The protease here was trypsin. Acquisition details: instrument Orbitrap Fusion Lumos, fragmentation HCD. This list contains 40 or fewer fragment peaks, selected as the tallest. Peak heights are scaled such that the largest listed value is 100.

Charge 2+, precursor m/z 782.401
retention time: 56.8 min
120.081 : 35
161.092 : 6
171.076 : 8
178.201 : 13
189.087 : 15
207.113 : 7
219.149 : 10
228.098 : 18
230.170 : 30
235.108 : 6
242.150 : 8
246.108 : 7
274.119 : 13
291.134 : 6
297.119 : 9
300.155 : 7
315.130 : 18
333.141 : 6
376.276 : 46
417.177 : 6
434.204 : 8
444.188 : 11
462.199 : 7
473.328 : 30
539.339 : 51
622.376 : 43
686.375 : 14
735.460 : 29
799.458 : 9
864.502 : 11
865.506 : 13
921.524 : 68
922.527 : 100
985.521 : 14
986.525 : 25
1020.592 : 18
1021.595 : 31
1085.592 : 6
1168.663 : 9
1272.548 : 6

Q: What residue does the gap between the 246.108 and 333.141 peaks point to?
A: Peak-to-peak difference 87.033; matches serine (S), residue mass 87.032.

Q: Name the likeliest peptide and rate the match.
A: STGSFVGELM[+15.9949]YK[+229.1629] (very high)

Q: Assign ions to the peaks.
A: 921.524 [y(6)-CH4SO], 539.339 [y(2)], 376.276 [y(1)], 622.376 [y(3)-CH4SO], 120.081 [imm(F)], 230.170 [cleaved tag], 735.460 [y(4)-CH4SO], 228.098 [b(3)-H2O], 315.130 [b(4)-H2O], 1020.592 [y(7)-CH4SO], 189.087 [b(2)], 686.375 [y(3)], 985.521 [y(6)], 864.502 [y(5)-CH4SO], 799.458 [y(4)], 171.076 [b(2)-H2O], 300.155 [internal GEL], 462.199 [b(5)-H2O], 246.108 [b(3)], 161.092 [a(2)], 333.141 [b(4)]